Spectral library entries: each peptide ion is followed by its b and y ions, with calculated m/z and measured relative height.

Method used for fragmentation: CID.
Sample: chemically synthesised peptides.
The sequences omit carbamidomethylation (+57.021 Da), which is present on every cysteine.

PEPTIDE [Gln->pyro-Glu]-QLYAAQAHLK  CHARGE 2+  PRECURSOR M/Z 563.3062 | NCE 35
225.123	2	b2
260.197	16	y2
298.679	1	y5^2
334.198	4	y6^2
369.716	24	y7^2
388.187	69	b3
397.256	29	y3
433.711	7	b8^2
451.248	58	y8^2
459.224	78	b4
468.293	54	y4
490.253	2	b9^2
507.790	3	y9^2
530.261	46	b5
596.352	55	y5
658.320	6	b6
667.389	100	y6
729.357	20	b7
738.426	41	y7
866.416	32	b8
901.489	4	y8
979.500	32	b9

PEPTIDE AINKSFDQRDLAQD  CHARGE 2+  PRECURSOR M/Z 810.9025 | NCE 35
262.103	4	y2
299.171	5	b3
333.140	2	y3
427.266	7	b4
446.225	4	y4
514.298	7	b5
530.780	2	b9^2
561.251	1	y5
588.294	11	b10^2
644.836	11	b11^2
661.367	17	b6
680.354	20	b12^2
717.353	11	y6
718.842	45	y12^2
744.384	82	b13^2
775.384	6	y13^2
776.394	100	b7
845.411	96	y7
904.452	2	b8
960.438	18	y8
1060.553	6	b9
1107.506	26	y9
1175.580	22	b10
1194.539	59	y10
1288.664	12	b11
1322.634	4	y11
1359.702	17	b12
1436.676	3	y12

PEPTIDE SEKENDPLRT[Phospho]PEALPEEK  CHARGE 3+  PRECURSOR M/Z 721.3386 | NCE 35
217.082	1	b2
276.155	8	y2
294.635	3	b5^2
308.171	1	y5^2
343.690	1	y6^2
345.177	4	b3
352.148	1	b6^2
400.675	2	b7^2
405.198	2	y3
408.211	3	y7^2
457.217	10	b8^2
474.219	7	b4
502.251	24	y4
535.267	16	b9^2
547.244	3	y9^2
588.262	7	b5
615.335	8	y5
625.774	20	b10^2
674.301	3	b11^2
681.837	46	y11^2
686.372	23	y6
703.289	100	b6
730.363	24	y12^2
738.822	3	b12^2
774.341	5	b13^2
787.877	5	y13^2
800.342	4	b7
815.415	4	y7
830.883	10	b14^2
844.898	19	y14^2
879.409	3	b15^2
909.419	16	y15^2
912.467	53	y8
913.426	31	b8
943.930	19	b16^2
973.467	2	y16^2
1008.452	6	b17^2
1037.988	2	y17^2
1069.527	2	b9
1093.481	2	y9
1249.582	2	y10
1250.541	2	b10

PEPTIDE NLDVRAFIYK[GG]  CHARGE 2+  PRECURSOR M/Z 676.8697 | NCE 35
228.134	6	b2
261.156	34	y1
343.161	3	b3
424.219	92	y2
442.230	2	b4
505.793	2	y7^2
537.303	23	y3
546.795	3	b9^2
563.306	10	y8^2
598.331	13	b5
619.848	47	y9^2
669.368	8	b6
684.372	2	y4
755.409	8	y5
816.436	29	b7
911.510	13	y6
929.520	100	b8
1010.578	12	y7
1092.584	48	b9
1125.605	15	y8

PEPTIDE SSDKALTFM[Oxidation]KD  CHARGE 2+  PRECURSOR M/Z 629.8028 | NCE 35
262.140	18	y2
329.149	9	y5^2
409.175	18	y3
418.193	18	b4
425.719	9	b8^2
485.257	48	y8^2
489.230	39	b5
499.237	15	b9^2
542.771	39	y9^2
556.244	39	y4
563.284	76	b10^2
586.287	45	y10^2
602.314	100	b6
657.291	61	y5
703.362	30	b7
770.375	45	y6
841.412	52	y7
850.430	24	b8
969.507	6	y8
997.466	52	b9
1125.561	3	b10